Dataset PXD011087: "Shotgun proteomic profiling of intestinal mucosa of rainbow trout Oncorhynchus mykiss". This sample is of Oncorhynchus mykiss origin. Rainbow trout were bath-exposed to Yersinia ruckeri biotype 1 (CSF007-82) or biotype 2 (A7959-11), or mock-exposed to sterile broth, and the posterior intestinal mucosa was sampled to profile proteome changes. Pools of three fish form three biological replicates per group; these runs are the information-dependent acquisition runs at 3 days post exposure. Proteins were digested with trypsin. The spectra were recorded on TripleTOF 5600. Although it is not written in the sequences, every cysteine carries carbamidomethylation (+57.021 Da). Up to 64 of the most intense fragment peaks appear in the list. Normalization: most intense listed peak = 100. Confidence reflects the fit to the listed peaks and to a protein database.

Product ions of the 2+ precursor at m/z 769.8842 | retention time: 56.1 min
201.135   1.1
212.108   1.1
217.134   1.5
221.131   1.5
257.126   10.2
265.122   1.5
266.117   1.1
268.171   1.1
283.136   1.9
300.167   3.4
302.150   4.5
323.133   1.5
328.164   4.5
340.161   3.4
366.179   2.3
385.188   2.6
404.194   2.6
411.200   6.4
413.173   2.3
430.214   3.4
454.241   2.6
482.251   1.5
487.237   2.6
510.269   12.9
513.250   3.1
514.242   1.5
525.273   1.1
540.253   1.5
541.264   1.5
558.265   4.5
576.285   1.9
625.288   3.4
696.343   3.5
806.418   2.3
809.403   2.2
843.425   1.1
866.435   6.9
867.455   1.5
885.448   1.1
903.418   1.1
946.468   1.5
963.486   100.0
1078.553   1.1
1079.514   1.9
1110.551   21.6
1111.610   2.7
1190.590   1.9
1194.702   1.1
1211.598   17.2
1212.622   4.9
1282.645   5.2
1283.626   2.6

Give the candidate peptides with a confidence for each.
* AGQATFPGLADAYTR [99%]

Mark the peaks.
b3 at 257.126 | a4 at 300.167 | int FPG at 302.150 | b4 at 328.164 | b5-H2O at 411.200 | y9++ at 482.251 | y4 at 510.269 | b6-H2O at 558.265 | b6 at 576.285 | y5 at 625.288 | y6 at 696.343 | y7 at 809.403 | b9 at 843.425 | y8 at 866.435 | y9-NH3 at 946.468 | y9 at 963.486 | y10 at 1110.551 | y11 at 1211.598 | y12 at 1282.645